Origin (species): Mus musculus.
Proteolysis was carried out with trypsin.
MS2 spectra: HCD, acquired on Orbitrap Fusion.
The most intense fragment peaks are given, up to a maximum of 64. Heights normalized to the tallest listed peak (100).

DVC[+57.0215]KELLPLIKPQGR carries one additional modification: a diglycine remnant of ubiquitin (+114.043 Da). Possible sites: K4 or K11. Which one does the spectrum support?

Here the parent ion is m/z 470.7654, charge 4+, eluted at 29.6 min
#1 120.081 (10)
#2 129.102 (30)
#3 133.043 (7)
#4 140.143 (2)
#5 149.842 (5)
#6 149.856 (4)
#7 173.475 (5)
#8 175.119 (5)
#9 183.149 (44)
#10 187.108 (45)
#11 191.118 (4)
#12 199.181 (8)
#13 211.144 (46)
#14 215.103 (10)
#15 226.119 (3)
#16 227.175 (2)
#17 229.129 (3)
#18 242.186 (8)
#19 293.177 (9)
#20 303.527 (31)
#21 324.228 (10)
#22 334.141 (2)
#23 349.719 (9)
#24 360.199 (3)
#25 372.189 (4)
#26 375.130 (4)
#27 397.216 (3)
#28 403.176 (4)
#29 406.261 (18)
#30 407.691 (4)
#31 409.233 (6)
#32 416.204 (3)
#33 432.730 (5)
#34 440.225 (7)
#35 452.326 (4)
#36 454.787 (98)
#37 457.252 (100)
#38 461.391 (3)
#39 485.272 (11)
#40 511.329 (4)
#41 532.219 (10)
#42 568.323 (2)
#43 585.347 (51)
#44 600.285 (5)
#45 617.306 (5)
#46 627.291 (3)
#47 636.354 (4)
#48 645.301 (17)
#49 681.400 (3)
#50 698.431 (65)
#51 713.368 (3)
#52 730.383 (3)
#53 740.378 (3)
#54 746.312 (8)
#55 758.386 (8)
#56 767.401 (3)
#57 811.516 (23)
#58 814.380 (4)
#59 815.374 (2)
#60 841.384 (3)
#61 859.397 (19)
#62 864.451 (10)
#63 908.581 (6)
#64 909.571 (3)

K4 carries the modification: DVC[+57.0215]K[+114.0429]ELLPLIKPQGR. Ion evidence (y(8)++ at 454.787, y(5) at 585.347 and y(6) at 698.431) fits K4, not K11.

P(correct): 99%
Explained peaks: 133.043 = C(cam) immonium; 175.119 = y(1); 183.149 = internal LP-CO; 187.108 = a(2); 199.181 = internal LL-CO; 211.144 = internal LP; 215.103 = b(2); 226.119 = internal PQ; 227.175 = internal LL; 229.129 = y(4)++; 242.186 = internal IK; 293.177 = y(5)++; 303.527 = y(8)+++; 324.228 = internal LLP; 349.719 = y(6)++; 360.199 = y(3); 372.189 = internal K[+114.0429]E; 375.130 = b(3); 403.176 = internal C[+57.0215]K[+114.0429]; 406.261 = y(7)++; 440.225 = y(4)-NH3; 452.326 = internal PLIK; 454.787 = y(8)++; 457.252 = y(4); 485.272 = internal K[+114.0429]EL; 511.329 = y(9)++; 532.219 = internal C[+57.0215]K[+114.0429]E; 568.323 = y(5)-NH3; 585.347 = y(5); 645.301 = internal C[+57.0215]K[+114.0429]EL; 681.400 = y(6)-NH3; 698.431 = y(6); 746.312 = b(5); 811.516 = y(7); 841.384 = b(6)-H2O; 859.397 = b(6)